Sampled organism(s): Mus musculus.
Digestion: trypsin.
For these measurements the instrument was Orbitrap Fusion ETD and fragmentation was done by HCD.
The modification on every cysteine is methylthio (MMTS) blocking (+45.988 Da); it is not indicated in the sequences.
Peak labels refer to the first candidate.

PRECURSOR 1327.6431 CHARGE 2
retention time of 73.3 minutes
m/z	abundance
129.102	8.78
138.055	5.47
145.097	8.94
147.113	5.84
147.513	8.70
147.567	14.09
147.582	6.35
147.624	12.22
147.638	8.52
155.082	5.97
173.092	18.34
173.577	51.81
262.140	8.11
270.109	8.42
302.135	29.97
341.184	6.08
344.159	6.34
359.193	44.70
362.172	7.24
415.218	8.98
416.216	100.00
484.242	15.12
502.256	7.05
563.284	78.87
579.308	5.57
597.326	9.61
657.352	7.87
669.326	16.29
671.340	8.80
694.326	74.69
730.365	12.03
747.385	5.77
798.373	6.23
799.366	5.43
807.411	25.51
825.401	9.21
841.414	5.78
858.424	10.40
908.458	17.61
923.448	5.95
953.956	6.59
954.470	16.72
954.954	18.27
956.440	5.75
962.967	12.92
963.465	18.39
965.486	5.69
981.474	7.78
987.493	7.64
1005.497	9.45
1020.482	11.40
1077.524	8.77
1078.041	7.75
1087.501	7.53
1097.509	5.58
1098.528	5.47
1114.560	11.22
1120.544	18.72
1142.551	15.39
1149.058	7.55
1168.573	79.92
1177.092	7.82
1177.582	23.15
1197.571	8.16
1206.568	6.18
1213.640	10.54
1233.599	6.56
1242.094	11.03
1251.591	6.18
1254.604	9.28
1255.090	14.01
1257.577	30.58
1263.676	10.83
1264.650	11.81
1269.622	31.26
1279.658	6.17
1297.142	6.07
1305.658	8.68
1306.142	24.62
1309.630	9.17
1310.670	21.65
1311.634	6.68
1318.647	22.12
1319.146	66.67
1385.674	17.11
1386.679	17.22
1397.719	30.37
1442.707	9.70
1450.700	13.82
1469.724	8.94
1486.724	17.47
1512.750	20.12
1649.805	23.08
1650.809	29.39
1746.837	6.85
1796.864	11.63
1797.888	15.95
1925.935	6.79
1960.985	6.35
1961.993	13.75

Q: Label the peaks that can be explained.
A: 147.11: y1 | 262.14: y2 | 359.19: y3 | 416.22: y4 | 563.28: y5 | 694.33: y6 | 807.41: y7 | 908.46: y8 | 1168.57: y10 | 1269.62: y11 | 1397.72: y12 | 1512.75: y13 | 1649.81: y14 | 825.40: y14 2+ | 1796.86: y15 | 962.97: y16 2+ | 1020.48: y17 2+ | 1120.54: y19 2+ | 1177.09: y20 2+ | 173.09: b2 | 302.14: b3 | 415.22: b4 | 502.26: b5 | 730.37: b7 | 858.42: b8 | 1005.50: b9 | 1142.55: b10 | 1257.58: b11 | 1385.67: b12 | 1486.72: b13 | 1746.84: b15 | 1960.99: b17 | 1254.60: b22 2+ | 129.10: y1-H2O | 341.18: y3-H2O | 953.96: y16-H2O 2+ | 155.08: b2-H2O | 484.24: b5-H2O | 597.33: b6-H2O | 145.10: a2 | 1114.56: a10 | 1318.65: precursor-H2O 2+ | 1319.15: precursor-NH3 2+ | 270.11: GPD internal | 344.16: TPY-H2O internal | 362.17: TPY internal | 963.47: y16 2+ isotope | 1386.68: b12 isotope | 1650.81: y14 isotope | 1961.99: b17 isotope

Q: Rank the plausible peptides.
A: TAELSLDQFHDKTPYTIMFGPDK
Reliability: 99%
Alternatives: none in contention

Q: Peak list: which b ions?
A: b2, b3, b4, b5, b7, b8, b9, b10, b11, b12, b13, b15, b17 and b22.

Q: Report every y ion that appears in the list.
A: y1, y2, y3, y4, y5, y6, y7, y8, y10, y11, y12, y13, y14, y15, y16, y17, y19 and y20.

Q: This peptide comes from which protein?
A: Calnexin (Canx, P35564), residues 172 to 194.

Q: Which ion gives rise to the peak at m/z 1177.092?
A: The peak at m/z 1177.092 belongs to y20 2+, i.e. the last 20 residues (LSLDQFHDKTPYTIMFGPDK), charge 2+.